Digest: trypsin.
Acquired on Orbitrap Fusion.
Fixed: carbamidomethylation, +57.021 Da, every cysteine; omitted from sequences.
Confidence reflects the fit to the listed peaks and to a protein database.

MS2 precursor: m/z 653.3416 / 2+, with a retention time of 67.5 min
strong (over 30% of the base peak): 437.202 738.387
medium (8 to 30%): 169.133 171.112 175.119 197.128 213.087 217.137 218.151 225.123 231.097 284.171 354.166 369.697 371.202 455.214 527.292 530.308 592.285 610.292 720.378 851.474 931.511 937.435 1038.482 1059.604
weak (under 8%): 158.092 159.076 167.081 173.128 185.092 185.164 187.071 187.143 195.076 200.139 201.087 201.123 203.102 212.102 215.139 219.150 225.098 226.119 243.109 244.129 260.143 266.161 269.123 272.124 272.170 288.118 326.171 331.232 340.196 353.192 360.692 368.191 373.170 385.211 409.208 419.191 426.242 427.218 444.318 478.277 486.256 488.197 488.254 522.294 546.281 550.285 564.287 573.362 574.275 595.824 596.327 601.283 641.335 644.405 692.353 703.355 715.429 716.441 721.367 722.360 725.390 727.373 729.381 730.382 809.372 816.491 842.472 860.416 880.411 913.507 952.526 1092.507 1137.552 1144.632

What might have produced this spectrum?
[Gln->pyro-Glu]-QIETLPNGVSHK (high)

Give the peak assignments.
738.387: y7, 437.202: b4-H2O, 455.214: b4, 213.087: int(ET-H2O), 197.128: a2, 354.166: b3, 225.123: b2, 371.202: y3, 369.697: y7^2, 720.378: y7-H2O, 851.474: y8, 592.285: int(PNGVSH), 284.171: y2, 231.097: int(ET), 527.292: y5, 721.367: y7-NH3, 187.143: int(TL-CO), 550.285: b5-H2O, 641.335: y6, 225.098: int(SH), 326.171: a3, 427.218: a4, 952.526: y9, 266.161: y2-H2O, 244.129: int(GVS), 212.102: int(PN), 269.123: int(PNG), 203.102: int(ET-CO), 368.191: int(PNGV), 226.119: int(GVS-H2O), 215.139: int(TL), 360.692: y7-H2O^2, 426.242: y8^2, 353.192: y3-H2O
Looks chimeric with: IMKDTAAEILAK (2+), giving 218.151: y2, 331.232: y3, 444.318: y4, 488.254: b4, 573.362: y5, 715.429: y7, 860.416: b8, 931.511: y9, 1059.604: y10